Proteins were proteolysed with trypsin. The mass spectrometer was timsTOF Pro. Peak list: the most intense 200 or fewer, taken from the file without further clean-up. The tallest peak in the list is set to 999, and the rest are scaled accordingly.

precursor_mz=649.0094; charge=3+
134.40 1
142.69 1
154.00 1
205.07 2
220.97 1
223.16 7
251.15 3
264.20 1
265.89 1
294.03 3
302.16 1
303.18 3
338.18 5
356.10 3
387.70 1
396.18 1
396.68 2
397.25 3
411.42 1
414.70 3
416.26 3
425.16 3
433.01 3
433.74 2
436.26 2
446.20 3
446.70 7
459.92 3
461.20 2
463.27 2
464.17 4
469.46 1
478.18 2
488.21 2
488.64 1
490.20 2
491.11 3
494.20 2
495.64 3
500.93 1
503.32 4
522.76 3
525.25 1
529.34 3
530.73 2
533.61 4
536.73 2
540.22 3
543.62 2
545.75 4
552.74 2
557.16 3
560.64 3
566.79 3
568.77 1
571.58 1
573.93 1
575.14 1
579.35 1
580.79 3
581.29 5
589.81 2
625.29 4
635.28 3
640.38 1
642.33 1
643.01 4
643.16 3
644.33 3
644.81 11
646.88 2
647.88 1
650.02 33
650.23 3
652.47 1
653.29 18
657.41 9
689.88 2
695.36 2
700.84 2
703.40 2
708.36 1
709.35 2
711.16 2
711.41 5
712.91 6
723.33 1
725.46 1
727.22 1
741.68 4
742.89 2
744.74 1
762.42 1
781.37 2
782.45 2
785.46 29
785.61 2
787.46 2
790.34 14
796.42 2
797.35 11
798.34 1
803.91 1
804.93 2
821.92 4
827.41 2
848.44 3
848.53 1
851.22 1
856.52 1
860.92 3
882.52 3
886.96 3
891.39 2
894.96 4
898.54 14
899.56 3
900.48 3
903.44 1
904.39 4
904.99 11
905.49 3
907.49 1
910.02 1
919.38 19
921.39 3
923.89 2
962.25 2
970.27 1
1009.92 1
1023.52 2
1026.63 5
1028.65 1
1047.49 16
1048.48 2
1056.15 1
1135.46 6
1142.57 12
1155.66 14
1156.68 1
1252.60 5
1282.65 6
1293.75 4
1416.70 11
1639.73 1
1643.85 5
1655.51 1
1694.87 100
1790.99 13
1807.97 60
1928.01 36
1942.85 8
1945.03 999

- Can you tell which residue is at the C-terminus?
  Arginine (R).

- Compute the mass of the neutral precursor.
  Mass (neutral) 1944.006 Da, computed as (m/z − 1.00728) × 3.

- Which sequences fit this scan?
  1. HLSGEEHEKLQQLLQR: confident, 99%

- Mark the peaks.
  223.16 a2, 251.15 b2, 338.18 b3, 416.26 y3, 529.34 y4, 580.79 b10 2+, 625.29 a6, 635.28 b6-H2O, 640.38 y5-NH3, 643.01 p-H2O 3+, 644.81 b11 2+, 646.88 y10 2+, 653.29 b6, 657.41 y5, 711.41 y11 2+, 785.46 y6, 790.34 b7, 821.92 b14 2+, 891.39 a8, 898.54 y7, 919.38 b8, 1026.63 y8, 1047.49 b9, 1142.57 b10-H2O, 1155.66 y9, 1156.68 y9 isotope, 1416.70 b12, 1694.87 y14, 1807.97 y15, 1945.03 p

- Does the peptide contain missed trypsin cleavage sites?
  No cut occurred after K9, so the count is 1.